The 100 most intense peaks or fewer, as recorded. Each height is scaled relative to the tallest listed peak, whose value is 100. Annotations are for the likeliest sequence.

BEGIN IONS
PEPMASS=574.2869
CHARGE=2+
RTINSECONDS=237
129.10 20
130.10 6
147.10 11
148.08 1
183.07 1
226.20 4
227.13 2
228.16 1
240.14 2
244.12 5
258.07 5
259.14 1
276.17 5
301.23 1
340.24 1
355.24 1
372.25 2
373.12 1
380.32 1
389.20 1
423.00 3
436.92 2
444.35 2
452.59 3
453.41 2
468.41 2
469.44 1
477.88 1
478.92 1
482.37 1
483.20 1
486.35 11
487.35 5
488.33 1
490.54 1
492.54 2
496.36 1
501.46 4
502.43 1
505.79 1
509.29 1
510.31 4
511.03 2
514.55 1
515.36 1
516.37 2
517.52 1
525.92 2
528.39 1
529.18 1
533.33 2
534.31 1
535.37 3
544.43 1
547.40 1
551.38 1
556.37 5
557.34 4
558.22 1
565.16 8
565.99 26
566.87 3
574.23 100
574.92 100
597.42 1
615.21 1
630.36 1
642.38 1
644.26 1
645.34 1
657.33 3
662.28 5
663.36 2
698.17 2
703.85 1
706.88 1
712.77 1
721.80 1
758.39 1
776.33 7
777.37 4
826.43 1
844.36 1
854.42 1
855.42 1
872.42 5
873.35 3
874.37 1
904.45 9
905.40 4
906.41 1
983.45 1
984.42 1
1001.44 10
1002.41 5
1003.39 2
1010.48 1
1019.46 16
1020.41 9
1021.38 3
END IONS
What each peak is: 147.10 is y1, 244.12 is y2, 776.33 is y7, 905.40 is y8, 372.25 is b3, 904.45 is b8, 1001.44 is b9, 129.10 is y1-18, 226.20 is y2-18, 983.45 is b9-18, 984.42 is b9-17, 565.16 is parent-18^2, 777.37 is y7 M+1, 906.41 is y8 M+1, 1002.41 is b9 M+1
Peptide: ELQ[Deamidated]MSKGEPK
Match confidence: 90%
Close rivals: n/a
Mods: deamidation on Q3; Error: +0.1 ppm; Explained intensity: 19%; Backbone bonds with an ion: 4 of 9; Protein: Multiple epidermal growth factor-like domains protein 8 (MEGF8, Q7Z7M0); Measured neutral mass: 1146.559 Da

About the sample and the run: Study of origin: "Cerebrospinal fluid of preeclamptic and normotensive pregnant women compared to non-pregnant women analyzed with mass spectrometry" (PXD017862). Organism(s): Homo sapiens. The study asks whether pregnancy-related proteins in cerebrospinal fluid are associated with preeclampsia. CSF collected at spinal anesthesia from preeclamptic women, normotensive pregnant women and non-pregnant women was compared by label-free proteomics. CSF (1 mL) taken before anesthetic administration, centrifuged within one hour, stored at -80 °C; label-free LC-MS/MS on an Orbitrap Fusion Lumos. The sample: material: cerebrospinal fluid; clinical group: non-pregnant. Proteins were subjected to digestion with trypsin. Fragmentation by HCD; spectra measured on Orbitrap Fusion Lumos. Fragment masses are of low resolution, good to about 0.5 m/z.